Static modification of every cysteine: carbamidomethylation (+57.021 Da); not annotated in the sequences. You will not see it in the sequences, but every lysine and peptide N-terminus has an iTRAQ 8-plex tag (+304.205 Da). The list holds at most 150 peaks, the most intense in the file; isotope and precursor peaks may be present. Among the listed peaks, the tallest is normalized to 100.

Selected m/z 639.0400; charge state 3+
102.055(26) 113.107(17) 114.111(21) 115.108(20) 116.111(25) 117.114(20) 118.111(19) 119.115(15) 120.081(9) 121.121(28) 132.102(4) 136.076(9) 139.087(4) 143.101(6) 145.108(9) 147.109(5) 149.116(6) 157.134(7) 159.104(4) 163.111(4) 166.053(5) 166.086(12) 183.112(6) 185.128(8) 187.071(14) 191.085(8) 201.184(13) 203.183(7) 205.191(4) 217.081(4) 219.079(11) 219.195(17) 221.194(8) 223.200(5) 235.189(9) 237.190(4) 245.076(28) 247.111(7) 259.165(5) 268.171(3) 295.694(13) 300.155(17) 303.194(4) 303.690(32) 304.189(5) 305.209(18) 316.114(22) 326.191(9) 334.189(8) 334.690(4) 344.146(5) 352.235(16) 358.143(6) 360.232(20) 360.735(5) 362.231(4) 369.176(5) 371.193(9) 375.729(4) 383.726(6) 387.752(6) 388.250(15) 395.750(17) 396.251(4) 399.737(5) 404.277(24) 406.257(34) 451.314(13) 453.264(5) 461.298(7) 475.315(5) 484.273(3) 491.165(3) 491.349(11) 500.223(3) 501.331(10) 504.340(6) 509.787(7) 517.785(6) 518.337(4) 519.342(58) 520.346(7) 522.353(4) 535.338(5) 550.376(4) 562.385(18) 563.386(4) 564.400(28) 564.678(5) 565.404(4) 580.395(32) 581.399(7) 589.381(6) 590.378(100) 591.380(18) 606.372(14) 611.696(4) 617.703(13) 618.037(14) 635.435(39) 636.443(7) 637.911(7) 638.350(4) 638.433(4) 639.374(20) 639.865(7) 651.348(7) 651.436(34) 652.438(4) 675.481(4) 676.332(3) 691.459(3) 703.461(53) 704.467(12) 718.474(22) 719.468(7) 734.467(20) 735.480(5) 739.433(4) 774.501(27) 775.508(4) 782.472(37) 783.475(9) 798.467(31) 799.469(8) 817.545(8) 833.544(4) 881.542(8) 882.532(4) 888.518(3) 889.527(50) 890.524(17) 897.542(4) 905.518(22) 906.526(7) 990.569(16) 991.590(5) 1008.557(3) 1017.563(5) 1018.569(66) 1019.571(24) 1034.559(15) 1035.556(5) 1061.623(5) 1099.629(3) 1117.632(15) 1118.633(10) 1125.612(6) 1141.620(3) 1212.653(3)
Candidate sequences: {"TIAIADEVM(+31.99)AKL": "90%"}
Precursor mass error: +1.3 ppm; Matched intensity: 51%; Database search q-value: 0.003; From protein: glutamate-1-semialdehyde 2,1-aminomutase (PTTT1_LOCUS9835, A0A8J9S1V9); Location: 401-412; Organism: Phaeodactylum tricornutum; Observed mass: 1914.098 Da
Interpreted peaks: 132.102: y1 | 564.400: y2 | 635.435: y3 | 798.467: y4 | 399.737: y4^2 | 897.542: y5 | 1212.653: y8 | 406.257: b1 | 519.342: b2 | 590.378: b3 | 703.461: b4 | 774.501: b5 | 889.527: b6 | 1018.569: b7 | 1117.632: b8 | 1008.557: y6-H2O | 501.331: b2-H2O | 1099.629: b8-H2O | 491.349: a2 | 562.385: a3 | 990.569: a7 | 300.155: internal IAD | 316.114: internal ADE | 344.146: internal DEV | 371.193: internal AIAD | 102.055: immonium E | 305.209: intact tag | 113.107: reporter ion | 114.111: reporter ion | 115.108: reporter ion | 116.111: reporter ion | 117.114: reporter ion | 118.111: reporter ion | 119.115: reporter ion | 121.121: reporter ion | 520.346: b2 isotope | 563.386: a3 isotope | 565.404: y2 isotope | 591.380: b3 isotope | 636.443: y3 isotope | 704.467: b4 isotope | 775.508: b5 isotope | 799.469: y4 isotope | 890.524: b6 isotope | 1019.571: b7 isotope | 1118.633: b8 isotope

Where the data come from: Source species: Phaeodactylum tricornutum. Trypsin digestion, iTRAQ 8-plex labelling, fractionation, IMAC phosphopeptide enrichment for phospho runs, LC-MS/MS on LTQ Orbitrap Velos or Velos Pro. Sample details: material: cells. The digesting enzyme was trypsin. Instrument | LTQ Orbitrap Velos.